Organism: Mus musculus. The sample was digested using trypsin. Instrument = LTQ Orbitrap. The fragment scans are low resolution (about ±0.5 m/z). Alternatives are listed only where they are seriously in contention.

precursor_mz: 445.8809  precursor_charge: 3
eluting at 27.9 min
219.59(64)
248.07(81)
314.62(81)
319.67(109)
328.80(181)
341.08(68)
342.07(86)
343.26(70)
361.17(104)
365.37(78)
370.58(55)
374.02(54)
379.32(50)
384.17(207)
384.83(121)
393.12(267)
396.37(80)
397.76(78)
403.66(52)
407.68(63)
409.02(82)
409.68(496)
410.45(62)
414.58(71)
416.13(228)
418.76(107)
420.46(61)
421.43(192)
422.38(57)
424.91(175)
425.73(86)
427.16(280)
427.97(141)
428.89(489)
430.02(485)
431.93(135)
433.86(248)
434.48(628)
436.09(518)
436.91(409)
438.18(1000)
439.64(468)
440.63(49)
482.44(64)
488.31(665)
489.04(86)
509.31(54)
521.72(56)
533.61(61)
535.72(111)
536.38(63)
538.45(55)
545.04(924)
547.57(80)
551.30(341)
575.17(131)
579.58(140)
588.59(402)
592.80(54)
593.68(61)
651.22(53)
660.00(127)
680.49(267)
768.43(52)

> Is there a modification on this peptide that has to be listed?
Reportable modification: yes; carbamidomethylation on C1, carbamidomethylation on C10 and a heavy SILAC label on R11.

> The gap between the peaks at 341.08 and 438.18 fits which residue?
Observed difference: 97.10. Matching residue: proline (P). Residue mass: 97.05.

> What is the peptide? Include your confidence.
C[+57.0215]SLTGHELPC[+57.0215]R[+6.0201], probability 99%

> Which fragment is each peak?
438.18 -> y(3)+ | 545.04 -> y(9)++ | 488.31 -> y(8)++ | 409.68 -> y(6)++ | 588.59 -> y(10)++ | 551.30 -> y(4)+ | 393.12 -> b(7)++ | 680.49 -> y(5)+ | 384.17 -> b(7)-H2O++ | 328.80 -> b(6)++ | 319.67 -> b(6)-H2O++ | 361.17 -> b(3)+ | 248.07 -> b(2)+ | 341.08 -> y(2)+

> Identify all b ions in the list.
b2, b3, b6 and b7.

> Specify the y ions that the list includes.
y2, y3, y4, y5, y6, y8, y9 and y10.

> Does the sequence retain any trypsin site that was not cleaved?
There are none.

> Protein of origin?
Surfeit locus protein 2 (Surf2, P09926), residues 29 to 39.